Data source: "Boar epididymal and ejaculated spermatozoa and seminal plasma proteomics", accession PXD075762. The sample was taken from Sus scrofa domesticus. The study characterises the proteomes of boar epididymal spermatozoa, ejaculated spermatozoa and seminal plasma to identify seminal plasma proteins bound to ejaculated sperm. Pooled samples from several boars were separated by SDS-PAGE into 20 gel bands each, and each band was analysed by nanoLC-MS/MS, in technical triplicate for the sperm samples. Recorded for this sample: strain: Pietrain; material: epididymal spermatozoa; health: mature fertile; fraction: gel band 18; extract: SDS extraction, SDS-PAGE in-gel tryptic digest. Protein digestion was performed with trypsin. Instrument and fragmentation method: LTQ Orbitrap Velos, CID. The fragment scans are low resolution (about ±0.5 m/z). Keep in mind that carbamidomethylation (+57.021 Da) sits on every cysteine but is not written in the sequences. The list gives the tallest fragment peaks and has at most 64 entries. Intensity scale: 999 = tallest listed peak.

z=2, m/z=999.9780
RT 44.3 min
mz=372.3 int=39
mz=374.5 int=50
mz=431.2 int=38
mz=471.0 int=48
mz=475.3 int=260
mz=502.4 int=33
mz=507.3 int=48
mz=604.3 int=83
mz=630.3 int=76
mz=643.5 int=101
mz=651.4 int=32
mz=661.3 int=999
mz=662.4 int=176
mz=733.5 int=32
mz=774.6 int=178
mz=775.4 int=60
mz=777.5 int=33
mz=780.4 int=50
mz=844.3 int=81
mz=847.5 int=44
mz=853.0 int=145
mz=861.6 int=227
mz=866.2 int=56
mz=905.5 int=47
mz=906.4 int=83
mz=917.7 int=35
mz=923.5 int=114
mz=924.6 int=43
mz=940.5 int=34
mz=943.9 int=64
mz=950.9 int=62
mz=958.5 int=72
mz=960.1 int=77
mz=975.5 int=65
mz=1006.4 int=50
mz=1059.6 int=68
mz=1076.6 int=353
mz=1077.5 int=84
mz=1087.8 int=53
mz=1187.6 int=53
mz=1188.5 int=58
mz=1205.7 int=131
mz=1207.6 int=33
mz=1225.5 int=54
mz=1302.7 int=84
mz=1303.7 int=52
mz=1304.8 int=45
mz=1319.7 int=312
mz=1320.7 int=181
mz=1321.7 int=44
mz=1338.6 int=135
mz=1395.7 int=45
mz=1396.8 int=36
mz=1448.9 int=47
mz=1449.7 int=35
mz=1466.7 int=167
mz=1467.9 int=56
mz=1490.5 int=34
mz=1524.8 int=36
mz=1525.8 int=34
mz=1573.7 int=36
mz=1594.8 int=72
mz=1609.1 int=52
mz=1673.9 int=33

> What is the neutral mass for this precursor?
With 1.00728 as the proton mass, (m/z − 1.00728) × 2 = 1997.941 Da.

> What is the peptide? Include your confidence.
LYQQFNETNSIGETQAR
Estimated confidence: 99%
Alternative assignments: -

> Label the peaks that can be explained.
431.2 = y8++ | 475.3 = y4+ | 604.3 = y5+ | 643.5 = y6-H2O+ | 661.3 = y6+ | 774.6 = y7+ | 775.4 = y7+ iso1 | 777.5 = b6-NH3+ | 853.0 = y15-H2O++ | 861.6 = y8+ | 905.5 = b7-H2O+ | 906.4 = b7-NH3+ | 923.5 = b7+ | 924.6 = b7+ iso1 | 958.5 = y9-NH3+ | 975.5 = y9+ | 1059.6 = y10-NH3+ | 1076.6 = y10+ | 1077.5 = y10+ iso1 | 1187.6 = y11-H2O+ | 1205.7 = y11+ | 1207.6 = b10-H2O+ | 1225.5 = b10+ | 1302.7 = y12-NH3+ | 1303.7 = y12-NH3+ iso1 | 1319.7 = y12+ | 1338.6 = b11+ | 1395.7 = b12+ | 1396.8 = b12+ iso1 | 1466.7 = y13+ | 1524.8 = b13+ | 1525.8 = b13+ iso1 | 1594.8 = y14+

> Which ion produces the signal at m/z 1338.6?
m/z: 1338.6 | Ion: b11+ | Description: the first 11 residues (LYQQFNETNSI), charge 1+